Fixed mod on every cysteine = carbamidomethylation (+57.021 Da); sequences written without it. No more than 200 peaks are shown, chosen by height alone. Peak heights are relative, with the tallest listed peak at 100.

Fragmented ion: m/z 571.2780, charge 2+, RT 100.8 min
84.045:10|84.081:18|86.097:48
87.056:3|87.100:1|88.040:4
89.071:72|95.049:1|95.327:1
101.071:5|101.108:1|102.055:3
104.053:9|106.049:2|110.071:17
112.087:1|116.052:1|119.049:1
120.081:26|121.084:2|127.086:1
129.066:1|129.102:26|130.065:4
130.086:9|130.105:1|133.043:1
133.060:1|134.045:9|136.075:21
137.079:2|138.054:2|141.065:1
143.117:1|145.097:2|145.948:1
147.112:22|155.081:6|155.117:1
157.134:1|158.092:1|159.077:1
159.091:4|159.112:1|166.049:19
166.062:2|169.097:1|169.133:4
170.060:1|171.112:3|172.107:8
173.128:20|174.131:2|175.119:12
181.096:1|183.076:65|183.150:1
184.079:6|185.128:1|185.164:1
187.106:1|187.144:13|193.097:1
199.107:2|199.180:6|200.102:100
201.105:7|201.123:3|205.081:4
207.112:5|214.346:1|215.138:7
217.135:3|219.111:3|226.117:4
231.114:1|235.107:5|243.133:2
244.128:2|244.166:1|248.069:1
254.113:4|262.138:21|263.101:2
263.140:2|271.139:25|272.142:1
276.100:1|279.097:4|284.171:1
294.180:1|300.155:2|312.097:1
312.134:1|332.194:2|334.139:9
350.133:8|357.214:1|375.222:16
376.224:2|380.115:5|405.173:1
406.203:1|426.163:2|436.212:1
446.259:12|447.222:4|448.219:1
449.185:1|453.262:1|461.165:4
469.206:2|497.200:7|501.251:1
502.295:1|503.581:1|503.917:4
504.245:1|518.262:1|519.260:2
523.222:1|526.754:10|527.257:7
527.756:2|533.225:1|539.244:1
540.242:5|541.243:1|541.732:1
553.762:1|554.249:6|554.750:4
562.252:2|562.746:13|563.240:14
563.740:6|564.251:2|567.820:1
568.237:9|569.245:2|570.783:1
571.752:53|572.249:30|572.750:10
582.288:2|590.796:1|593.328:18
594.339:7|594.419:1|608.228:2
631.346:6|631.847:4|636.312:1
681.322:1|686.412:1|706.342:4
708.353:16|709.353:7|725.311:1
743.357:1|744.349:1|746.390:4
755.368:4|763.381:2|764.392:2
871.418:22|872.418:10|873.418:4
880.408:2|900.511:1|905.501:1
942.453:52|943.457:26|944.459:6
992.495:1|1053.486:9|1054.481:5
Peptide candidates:
1. AQAYDFALDK: 0.99
Mods: none; Error: -3.2 ppm; Intensity explained: 58%; Bond coverage: 8 of 9; Protein: Cleavage stimulation factor subunit 3 (CSTF3, Q12996); Precursor neutral mass: 1140.541 Da; Residues the ladder does not order: A1-Q2
Interpreted peaks: 84.045 (imm(Q-NH3)); 84.081 (imm(K-NH3)); 86.097 (imm(L/I)); 87.100 (imm(L/I) iso1); 88.040 (imm(D)); 101.071 (imm(Q)); 101.108 (imm(K)); 120.081 (imm(F)); 121.084 (imm(F) iso1); 129.102 (y1-H2O); 130.086 (y1-NH3); 130.105 (y1-H2O iso1); 136.075 (imm(Y)); 137.079 (imm(Y) iso1); 147.112 (y1); 157.134 (internal AL-CO); 172.107 (a2); 183.076 (b2-NH3); 184.079 (b2-NH3 iso1); 185.128 (internal AL); 200.102 (b2); 201.105 (b2 iso1); 207.112 (internal AY-CO); 219.111 (internal FA); 235.107 (internal AY); 244.128 (y2-H2O); 254.113 (b3-NH3); 262.138 (y2); 263.101 (internal DF); 263.140 (y2 iso1); 271.139 (b3); 272.142 (b3 iso1); 279.097 (internal YD); 300.155 (internal ALD); 332.194 (internal FAL); 334.139 (internal DFA); 350.133 (internal AYD); 357.214 (y3-H2O); 375.222 (y3); 376.224 (y3 iso1); 426.163 (internal YDF); 436.212 (y7 2+); 446.259 (y4); 447.222 (internal DFAL); 497.200 (internal AYDF); 526.754 (y9-H2O 2+); 527.257 (y9-H2O 2+ iso1); 527.756 (y9-H2O 2+ iso2); 593.328 (y5); 708.353 (y6); 709.353 (y6 iso1); 871.418 (y7); 872.418 (y7 iso1); 873.418 (y7 iso2); 880.408 (b8); 942.453 (y8); 943.457 (y8 iso1); 944.459 (y8 iso2); 1053.486 (y9-NH3); 1054.481 (y9-NH3 iso1)

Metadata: Taxon: Homo sapiens. The sample: strain: K562; treatment: none (nuclear proteome); extract: nuclear extract, FASP digest; method: label-free, SAX fractionation; fraction: SAX pH 8. Precursors were fragmented using HCD.